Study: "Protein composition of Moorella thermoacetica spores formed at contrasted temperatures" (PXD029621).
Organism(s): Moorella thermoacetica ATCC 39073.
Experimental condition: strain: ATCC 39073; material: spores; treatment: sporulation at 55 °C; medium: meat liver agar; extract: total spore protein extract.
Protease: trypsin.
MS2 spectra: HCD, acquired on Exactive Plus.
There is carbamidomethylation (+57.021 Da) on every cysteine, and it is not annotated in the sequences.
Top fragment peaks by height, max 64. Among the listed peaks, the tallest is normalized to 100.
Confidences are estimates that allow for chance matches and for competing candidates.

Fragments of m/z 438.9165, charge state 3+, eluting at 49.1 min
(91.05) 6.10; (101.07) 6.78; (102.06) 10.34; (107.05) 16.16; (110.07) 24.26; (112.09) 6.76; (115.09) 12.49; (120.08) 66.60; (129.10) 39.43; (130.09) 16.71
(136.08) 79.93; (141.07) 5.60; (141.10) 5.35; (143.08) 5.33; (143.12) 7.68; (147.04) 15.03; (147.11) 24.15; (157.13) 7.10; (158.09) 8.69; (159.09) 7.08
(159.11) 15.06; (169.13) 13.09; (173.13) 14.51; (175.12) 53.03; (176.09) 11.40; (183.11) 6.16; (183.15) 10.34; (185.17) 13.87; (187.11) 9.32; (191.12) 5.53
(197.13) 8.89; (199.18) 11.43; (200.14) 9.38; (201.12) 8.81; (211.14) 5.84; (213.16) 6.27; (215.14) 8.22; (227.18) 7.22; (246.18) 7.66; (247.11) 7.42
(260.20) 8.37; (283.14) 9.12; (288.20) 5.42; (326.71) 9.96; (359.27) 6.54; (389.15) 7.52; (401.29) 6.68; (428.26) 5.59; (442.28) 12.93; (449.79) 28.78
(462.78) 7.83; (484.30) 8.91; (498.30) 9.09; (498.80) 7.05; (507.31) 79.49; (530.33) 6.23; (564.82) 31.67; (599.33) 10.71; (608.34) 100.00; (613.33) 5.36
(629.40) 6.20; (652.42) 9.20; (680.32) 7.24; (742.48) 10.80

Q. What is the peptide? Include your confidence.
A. VSDDRLVELIR (0.99)

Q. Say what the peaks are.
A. 102.06 imm(E), 112.09 imm(R-NH3), 158.09 y1-NH3, 159.11 a2, 175.12 y1, 187.11 b2, 288.20 y2, 401.29 y3, 449.79 y7²⁺, 498.30 y8-H2O²⁺, 498.80 y8-NH3²⁺, 507.31 y8²⁺, 530.33 y4, 564.82 y9²⁺, 599.33 y10-H2O²⁺, 608.34 y10²⁺, 629.40 y5, 742.48 y6

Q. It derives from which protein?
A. S-adenosylmethionine synthase (metK, Q2RK28), residues 331 to 341 (not unique: other genes encoding it, 1).

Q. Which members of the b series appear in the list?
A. b2.

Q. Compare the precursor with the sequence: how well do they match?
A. m/z calculated: 438.9174. Resulting error: -2.0 ppm.

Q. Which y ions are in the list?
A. y1, y2, y3, y4, y5, y6, y7, y8, y9 and y10.